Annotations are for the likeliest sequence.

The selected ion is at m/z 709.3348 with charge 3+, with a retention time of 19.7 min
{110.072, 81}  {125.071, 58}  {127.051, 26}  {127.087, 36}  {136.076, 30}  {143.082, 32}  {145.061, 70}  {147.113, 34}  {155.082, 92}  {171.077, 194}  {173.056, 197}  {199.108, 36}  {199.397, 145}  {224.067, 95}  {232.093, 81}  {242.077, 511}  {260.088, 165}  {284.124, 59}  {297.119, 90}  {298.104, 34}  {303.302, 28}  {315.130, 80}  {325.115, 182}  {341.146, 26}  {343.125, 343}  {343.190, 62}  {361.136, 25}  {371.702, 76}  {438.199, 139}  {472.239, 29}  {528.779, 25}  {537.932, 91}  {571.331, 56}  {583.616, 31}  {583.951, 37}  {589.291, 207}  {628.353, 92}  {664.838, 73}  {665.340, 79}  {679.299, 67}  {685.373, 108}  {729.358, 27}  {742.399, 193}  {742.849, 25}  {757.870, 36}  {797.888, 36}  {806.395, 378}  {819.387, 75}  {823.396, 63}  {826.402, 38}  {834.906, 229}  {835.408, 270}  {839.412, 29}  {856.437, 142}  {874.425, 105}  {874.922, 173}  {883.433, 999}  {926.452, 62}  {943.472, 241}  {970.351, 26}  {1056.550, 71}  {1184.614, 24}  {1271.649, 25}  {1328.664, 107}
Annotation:
147.113 → y1 +K
571.331 → y6
628.353 → y7 +G
685.373 → y8 +G
343.190 → y8^2
742.399 → y9 +G
371.702 → y9^2
856.437 → y10 +N
943.472 → y11 +S
472.239 → y11^2
1056.550 → y12 +L
528.779 → y12^2
1184.614 → y13 +Q
1271.649 → y14 +S
1328.664 → y15 +G
664.838 → y15^2
729.358 → y16^2 +E
757.870 → y17^2 +G
806.395 → y18^2 +P
834.906 → y19^2 +G
883.433 → y20^2 +P
173.056 → b2 +DG
260.088 → b3 +S
361.136 → b4 +T
839.412 → y10-NH3
926.452 → y11-NH3
797.888 → y18-NH3^2
874.425 → y20-H2O^2
874.922 → y20-NH3^2
242.077 → b3-H2O
343.125 → b4-H2O
145.061 → a2
232.093 → a3
127.087 → PG-CO internal
155.082 → PG internal
199.108 → TP internal
284.124 → PGE internal
341.146 → GPGE internal
438.199 → PGPGE internal
665.340 → y15^2+i
835.408 → y19^2+i
Ranked matches:
#1 DGSTPGPGEGSQLSNGGGGGPGRK (confidence 99%)
PTMs: none
Chemical formula: C84H136N30O35
Monoisotopic mass: 2124.9784 Da
Explained intensity: 76%
Bond coverage: 18 of 23
Source protein: Double-stranded RNA-specific editase 1 (ADARB1, P78563)
Residues: 29-52
Taxon: Homo sapiens
Measured neutral mass: 2124.983 Da
Residues whose order the peaks leave open: D1-G2, G19-R23

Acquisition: The specimen is from Homo sapiens. Cleavage enzyme: trypsin. Fragmentation: HCD.